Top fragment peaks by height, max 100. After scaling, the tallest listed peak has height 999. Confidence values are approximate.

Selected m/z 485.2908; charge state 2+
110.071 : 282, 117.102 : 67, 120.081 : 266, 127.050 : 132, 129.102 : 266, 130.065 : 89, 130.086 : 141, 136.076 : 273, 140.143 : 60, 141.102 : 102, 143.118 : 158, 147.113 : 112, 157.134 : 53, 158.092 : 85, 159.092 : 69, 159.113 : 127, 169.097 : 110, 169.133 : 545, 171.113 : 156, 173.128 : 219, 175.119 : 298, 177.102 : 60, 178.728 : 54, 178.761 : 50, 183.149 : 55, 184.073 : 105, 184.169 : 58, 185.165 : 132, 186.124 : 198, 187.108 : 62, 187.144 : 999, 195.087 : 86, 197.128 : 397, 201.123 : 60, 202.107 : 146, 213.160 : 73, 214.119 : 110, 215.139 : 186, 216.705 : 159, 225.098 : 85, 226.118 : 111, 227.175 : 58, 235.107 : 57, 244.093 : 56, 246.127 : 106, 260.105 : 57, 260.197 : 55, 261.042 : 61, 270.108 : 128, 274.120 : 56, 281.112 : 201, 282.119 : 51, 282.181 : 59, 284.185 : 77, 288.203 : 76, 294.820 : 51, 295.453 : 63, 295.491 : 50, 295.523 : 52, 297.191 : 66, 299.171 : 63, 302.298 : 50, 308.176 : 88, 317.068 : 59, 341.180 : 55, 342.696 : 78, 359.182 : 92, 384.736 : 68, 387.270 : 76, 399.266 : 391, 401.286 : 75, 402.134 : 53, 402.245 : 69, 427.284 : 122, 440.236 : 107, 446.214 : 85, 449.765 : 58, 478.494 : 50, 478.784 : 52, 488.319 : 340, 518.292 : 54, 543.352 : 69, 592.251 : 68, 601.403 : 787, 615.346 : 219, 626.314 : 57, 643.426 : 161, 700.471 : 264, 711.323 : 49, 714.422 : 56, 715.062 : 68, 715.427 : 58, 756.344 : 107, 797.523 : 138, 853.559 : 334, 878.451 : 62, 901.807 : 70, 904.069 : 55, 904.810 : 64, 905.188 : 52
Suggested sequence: GDPVLTVLR
Reliability: 0.99
Other contenders: none
Elemental formula: C43H76N12O13; Bond coverage: 7 of 8; From protein: Ribosomal protein L9/RNase H1, N-terminal (A0A0F7SKF5); Organism: Phaffia rhodozyma; Measured neutral mass: 968.567 Da
Peak annotations:
175.119 y1
288.203 y2
387.270 y3
488.319 y4
601.403 y5
700.471 y6
797.523 y7
399.266 y7^2
270.108 b3
158.092 y1-17

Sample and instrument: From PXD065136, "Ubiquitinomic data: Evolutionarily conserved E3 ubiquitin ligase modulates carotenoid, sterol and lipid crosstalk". This sample is of Phaffia rhodozyma origin. The sample: strain: CBS 6938; genotype: wild type; material: cells; time: 12 h culture; extract: K-ε-GG ubiquitin remnant peptide enrichment. The sample was digested using trypsin. Fragmentation: HCD; instrument: Q Exactive HF-X.